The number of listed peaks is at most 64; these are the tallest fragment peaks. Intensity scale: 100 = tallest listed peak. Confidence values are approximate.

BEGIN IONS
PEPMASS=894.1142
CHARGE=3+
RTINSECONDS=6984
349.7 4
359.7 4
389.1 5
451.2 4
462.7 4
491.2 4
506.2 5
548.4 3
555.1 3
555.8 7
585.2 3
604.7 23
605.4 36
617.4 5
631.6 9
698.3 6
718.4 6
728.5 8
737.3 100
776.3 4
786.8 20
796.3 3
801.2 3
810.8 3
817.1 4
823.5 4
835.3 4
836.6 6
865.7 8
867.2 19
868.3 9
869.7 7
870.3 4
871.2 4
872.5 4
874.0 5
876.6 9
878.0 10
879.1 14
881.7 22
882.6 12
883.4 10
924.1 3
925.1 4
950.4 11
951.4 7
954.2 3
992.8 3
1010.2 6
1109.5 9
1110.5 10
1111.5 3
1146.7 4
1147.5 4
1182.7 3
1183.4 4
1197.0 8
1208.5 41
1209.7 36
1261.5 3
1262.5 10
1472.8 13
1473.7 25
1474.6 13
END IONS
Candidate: (tmtpro)-PNS(ph)LAGGQVPNPTLDAFDLVDR
Match probability: 0.99
Also possible: nothing close
Formula: C108[13C]7H184N29[15N]2O40P | Monoisotopic mass: 2679.3230 Da | Precursor error: -0.8 ppm | Backbone bonds with an ion: 10 of 21 | Protein: Sodium-dependent phosphate transport protein 2C (Slc34a3, Q80SU6) | Taxon: Mus musculus | Observed mass: 2679.321 Da
Matched peaks: 389.1 -> y(3) +VDR, 617.4 -> y(5) +DL, 835.3 -> y(7) +AF, 950.4 -> y(8) +D, 1261.5 -> y(11) +PTL, 631.6 -> y(11)²⁺, 1472.8 -> y(13) +PN, 737.3 -> y(13)²⁺, 786.8 -> y(14)²⁺ +V, 879.1 -> y(16)²⁺ +GQ, 796.3 -> b(4), 867.2 -> b(5) +A, 1109.5 -> b(8) +GGQ, 1208.5 -> b(9) +V, 585.2 -> b(3)-H3PO4, 698.3 -> b(4)-H3PO4, 1110.5 -> b(9)-H3PO4, 817.1 -> b(14)-H3PO4²⁺, 868.3 -> b(5)+i, 951.4 -> y(8)+i, 1111.5 -> b(9)-H3PO4+i, 1209.7 -> b(9)+i

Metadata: The material is from Mus musculus. For digestion, trypsin was used. Note that fragmentation was by CID. Low-resolution MS/MS; allow 0.5 m/z on fragment masses.